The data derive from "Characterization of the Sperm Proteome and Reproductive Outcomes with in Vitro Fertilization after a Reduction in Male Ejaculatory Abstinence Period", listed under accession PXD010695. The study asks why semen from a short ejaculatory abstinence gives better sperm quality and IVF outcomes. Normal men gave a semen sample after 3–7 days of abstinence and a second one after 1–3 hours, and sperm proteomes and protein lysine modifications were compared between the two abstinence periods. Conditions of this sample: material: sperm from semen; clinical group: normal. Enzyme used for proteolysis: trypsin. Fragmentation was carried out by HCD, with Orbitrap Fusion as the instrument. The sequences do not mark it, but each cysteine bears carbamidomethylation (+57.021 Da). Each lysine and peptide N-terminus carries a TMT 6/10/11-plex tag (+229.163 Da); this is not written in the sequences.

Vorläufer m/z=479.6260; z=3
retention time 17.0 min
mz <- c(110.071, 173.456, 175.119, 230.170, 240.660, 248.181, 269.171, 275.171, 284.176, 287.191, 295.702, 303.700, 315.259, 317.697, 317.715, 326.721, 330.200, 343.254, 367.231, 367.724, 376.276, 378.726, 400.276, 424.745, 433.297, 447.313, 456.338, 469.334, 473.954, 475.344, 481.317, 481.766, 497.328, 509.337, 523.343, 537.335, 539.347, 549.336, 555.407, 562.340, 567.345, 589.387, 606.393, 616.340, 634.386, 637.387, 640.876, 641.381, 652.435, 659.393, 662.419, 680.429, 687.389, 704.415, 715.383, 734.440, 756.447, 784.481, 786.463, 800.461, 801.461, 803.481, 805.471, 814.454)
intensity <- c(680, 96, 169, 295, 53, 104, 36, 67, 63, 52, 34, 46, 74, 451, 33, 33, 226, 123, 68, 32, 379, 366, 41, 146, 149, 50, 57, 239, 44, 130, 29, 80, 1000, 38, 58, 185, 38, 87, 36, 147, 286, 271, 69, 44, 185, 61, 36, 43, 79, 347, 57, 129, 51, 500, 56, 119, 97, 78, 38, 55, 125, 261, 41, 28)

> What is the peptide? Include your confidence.
GPIHVDNVK - 99%

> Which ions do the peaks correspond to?
376.276,y1
475.344,y2
589.387,y3
704.415,y4
803.481,y5
287.191,b1
497.328,b3
634.386,b4
317.697,b4^2
367.231,b5^2
424.745,b6^2
481.766,b7^2
687.389,y4-17
786.463,y5-17
469.334,a3
606.393,a4
473.954,precursor-17^3
110.071,imm. H
230.170,intact tag
Another precursor seems to contribute: IHSLPPEGK [z=3] - y2 433.297, y3 562.340, b3 567.345, y4 659.393, b4 680.429, y5 756.447